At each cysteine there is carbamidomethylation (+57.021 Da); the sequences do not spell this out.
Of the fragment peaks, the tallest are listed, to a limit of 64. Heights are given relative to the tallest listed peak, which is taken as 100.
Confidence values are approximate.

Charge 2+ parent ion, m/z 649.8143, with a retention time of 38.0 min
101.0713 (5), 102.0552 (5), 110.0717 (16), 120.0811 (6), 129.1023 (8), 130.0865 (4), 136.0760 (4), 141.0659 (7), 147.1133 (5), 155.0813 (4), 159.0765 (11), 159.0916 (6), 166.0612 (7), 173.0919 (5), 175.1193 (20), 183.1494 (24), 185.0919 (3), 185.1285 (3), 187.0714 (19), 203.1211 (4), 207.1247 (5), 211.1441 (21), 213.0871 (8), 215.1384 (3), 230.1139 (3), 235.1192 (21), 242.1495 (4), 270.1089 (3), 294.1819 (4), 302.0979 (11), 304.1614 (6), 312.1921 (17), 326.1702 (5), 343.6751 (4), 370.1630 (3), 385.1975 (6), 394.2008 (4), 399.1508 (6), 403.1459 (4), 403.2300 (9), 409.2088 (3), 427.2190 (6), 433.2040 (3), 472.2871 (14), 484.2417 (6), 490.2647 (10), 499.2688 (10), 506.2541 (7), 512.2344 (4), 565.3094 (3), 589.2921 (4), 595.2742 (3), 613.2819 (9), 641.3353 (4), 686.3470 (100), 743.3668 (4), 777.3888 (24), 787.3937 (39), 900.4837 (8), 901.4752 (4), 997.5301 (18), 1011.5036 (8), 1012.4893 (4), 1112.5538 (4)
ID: GEDPLTPADVER [0.99]
PTMs: none | Share of listed intensity explained: 67% | Bonds covered: 9 of 11 | Protein match: 2-hydroxychromene-2-carboxylate isomerase (MXAN_5885, Q1D001) | Stretches of unproven order: G1-E2, A8-D9
Peak annotations: 175.1193 (y1), 304.1614 (y2), 403.2300 (y3), 589.2921 (y5), 686.3470 (y6), 343.6751 (y6^2+), 787.3937 (y7), 394.2008 (y7^2+), 900.4837 (y8), 997.5301 (y9), 499.2688 (y9^2+), 1112.5538 (y10), 187.0714 (b2), 302.0979 (b3), 399.1508 (b4), 512.2344 (b5), 613.2819 (b6), 385.1975 (y7-H2O^2+), 490.2647 (y9-H2O^2+), 595.2742 (b6-H2O), 159.0765 (a2), 484.2417 (a5), 183.1494 (internal PL-CO), 185.0919 (internal DP-CO), 211.1441 (internal PL), 213.0871 (internal DP), 215.1384 (internal LT), 294.1819 (internal PLT-H2O), 312.1921 (internal PLT), 326.1702 (internal DPL), 427.2190 (internal DPLT), 102.0552 (E immonium)

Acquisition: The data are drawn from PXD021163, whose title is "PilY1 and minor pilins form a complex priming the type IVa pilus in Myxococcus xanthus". The biological source of the sample is Myxococcus xanthus DK 1622. The study asks how PilY1 and four minor pilins contribute to type IVa pilus extension in Myxococcus xanthus. Label-free proteomics was used on whole-cell extracts of cells grown on CTT agar and on pull-downs of tagged PilY1.3 or PilW3 against tagged GFP controls, to find interaction partners within the pilus machine. The sample: strain: DK1622 derivative. Digestion enzyme: trypsin. The instrument used was Q Exactive.